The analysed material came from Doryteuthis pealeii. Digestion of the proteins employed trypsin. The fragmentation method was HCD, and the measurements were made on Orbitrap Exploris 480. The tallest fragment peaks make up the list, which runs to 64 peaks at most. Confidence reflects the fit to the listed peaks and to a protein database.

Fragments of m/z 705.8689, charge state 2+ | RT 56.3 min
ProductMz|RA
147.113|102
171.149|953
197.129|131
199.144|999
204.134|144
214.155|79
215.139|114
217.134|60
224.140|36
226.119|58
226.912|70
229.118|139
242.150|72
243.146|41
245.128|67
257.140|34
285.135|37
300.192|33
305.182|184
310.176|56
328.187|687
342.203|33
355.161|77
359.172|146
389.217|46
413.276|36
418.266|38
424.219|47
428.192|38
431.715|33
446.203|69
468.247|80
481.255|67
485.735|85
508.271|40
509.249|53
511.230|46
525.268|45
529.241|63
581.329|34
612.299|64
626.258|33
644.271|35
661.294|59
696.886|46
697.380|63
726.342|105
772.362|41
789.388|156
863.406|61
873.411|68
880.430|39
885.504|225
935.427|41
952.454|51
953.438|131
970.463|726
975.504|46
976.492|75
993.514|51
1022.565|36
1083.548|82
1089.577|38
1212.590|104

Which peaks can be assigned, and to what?
y2 +KY 310.176, y3 +N 424.219, y4 +T 525.268, y5 +S 612.299, y6 +N 726.342, y7 +F 873.411, y8 +P 970.463, y8++ 485.735, y9 +I 1083.548, y10 +E 1212.590, b2 +VV 199.144, b3 +E 328.187, y6-NH3++ 355.161, y8-H2O 952.454, y8-NH3 953.438, a2 171.149, a3 300.192, int PF-CO 217.134, int VE 229.118, int NK 243.146, int PF 245.128, int VEI 342.203, int PFN 359.172, int PFNS 446.203, int PFNSTN 661.294

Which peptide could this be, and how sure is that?
VVEIPFNSTNKY, near certain

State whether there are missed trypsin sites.
Missed cleavages: 1; C-terminal to K11.

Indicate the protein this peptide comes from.
Sodium/potassium-transporting ATPase subunit alpha (A4LAB2), residues 482 to 493.